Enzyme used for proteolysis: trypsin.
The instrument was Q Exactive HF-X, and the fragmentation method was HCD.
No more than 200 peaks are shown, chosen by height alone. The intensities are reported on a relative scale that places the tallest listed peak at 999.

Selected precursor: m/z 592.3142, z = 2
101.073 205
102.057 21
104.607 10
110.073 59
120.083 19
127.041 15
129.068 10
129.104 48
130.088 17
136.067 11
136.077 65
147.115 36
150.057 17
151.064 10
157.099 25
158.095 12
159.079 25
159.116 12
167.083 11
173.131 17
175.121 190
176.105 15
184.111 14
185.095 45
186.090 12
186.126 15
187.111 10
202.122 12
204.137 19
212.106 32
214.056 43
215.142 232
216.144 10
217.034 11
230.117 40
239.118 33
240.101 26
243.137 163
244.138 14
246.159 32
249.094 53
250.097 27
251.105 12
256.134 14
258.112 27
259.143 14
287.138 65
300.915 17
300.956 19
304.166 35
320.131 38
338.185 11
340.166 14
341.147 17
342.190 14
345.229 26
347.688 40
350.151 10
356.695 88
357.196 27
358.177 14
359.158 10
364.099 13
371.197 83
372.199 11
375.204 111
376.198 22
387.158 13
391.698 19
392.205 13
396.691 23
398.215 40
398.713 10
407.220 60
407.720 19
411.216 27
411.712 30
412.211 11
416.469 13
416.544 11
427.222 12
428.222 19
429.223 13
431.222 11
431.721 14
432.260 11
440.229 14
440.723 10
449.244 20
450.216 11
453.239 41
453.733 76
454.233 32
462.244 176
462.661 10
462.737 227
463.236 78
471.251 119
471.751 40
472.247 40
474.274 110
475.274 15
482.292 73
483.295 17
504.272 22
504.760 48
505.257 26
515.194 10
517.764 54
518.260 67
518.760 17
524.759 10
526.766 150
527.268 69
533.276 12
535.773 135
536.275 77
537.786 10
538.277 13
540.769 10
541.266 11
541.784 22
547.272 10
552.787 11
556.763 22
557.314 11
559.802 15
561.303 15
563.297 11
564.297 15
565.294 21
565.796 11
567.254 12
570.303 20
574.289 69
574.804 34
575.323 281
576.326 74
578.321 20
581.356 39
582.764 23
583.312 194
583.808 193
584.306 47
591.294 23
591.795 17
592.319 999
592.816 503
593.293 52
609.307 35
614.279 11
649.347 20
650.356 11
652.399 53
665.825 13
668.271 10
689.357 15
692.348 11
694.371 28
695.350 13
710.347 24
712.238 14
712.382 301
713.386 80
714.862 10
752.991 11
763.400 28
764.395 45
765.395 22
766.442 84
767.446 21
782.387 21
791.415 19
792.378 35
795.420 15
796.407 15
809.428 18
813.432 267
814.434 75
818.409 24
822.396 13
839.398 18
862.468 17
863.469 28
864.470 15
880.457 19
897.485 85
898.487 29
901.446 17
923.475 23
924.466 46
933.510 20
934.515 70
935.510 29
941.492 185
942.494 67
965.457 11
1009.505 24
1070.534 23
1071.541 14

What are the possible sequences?
LEQTHTVAER
How sure: 99%

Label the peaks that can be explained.
ion	m/z
imm(Q)	101.073
imm(E)	102.057
imm(H)	110.073
y1-NH3	158.095
y1	175.121
int QT-CO	202.122
int QT-H2O	212.106
a2	215.142
a2 13C	216.144
int QT	230.117
int TH	239.118
int EQ-H2O	240.101
b2	243.137
b2 13C	244.138
int EQ	258.112
y2-NH3	287.138
y2	304.166
int HTV	338.185
int THT	340.166
int EQT-H2O	341.147
y6-H2O(2+)	347.688
y6(2+)	356.695
y3-H2O	357.196
y3-NH3	358.177
int EQT	359.158
b3	371.197
b3 13C	372.199
y3	375.204
y7-H2O(2+)	398.215
y7(2+)	407.220
y7(2+) 13C	407.720
y8-H2O(2+)	462.244
y8-NH3(2+)	462.737
y8-NH3(2+) 13C	463.236
y8(2+)	471.251
y8(2+) 13C	471.751
b4	472.247
y4	474.274
y4 13C	475.274
y9-H2O(2+)	526.766
y9-H2O(2+) 13C	527.268
y9(2+)	535.773
y9(2+) 13C	536.275
y5-H2O	557.314
y5	575.323
y5 13C	576.326
precursor-H2O(2+)	583.312
precursor(2+)	592.319
precursor(2+) 13C	592.816
b5	609.307
b6-H2O	692.348
y6-H2O	694.371
y6-NH3	695.350
y6	712.382
y6 13C	713.386
b7-H2O	791.415
y7-H2O	795.420
y7-NH3	796.407
b7	809.428
y7	813.432
y7 13C	814.434
b8	880.457
y8-H2O	923.475
y8-NH3	924.466
y8	941.492
y8 13C	942.494
b9	1009.505
y9	1070.534
y9 13C	1071.541

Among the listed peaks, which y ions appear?
y1, y2, y3, y4, y5, y6, y7, y8 and y9.

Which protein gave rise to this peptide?
Elongation factor 4 (lepA, A0ABS7V554, Leuconostoc gelidum), residues 34 to 43; the same sequence is also encoded elsewhere (other genes: 1).

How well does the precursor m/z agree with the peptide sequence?
The expected m/z is 592.3069, making the error +12.3 ppm.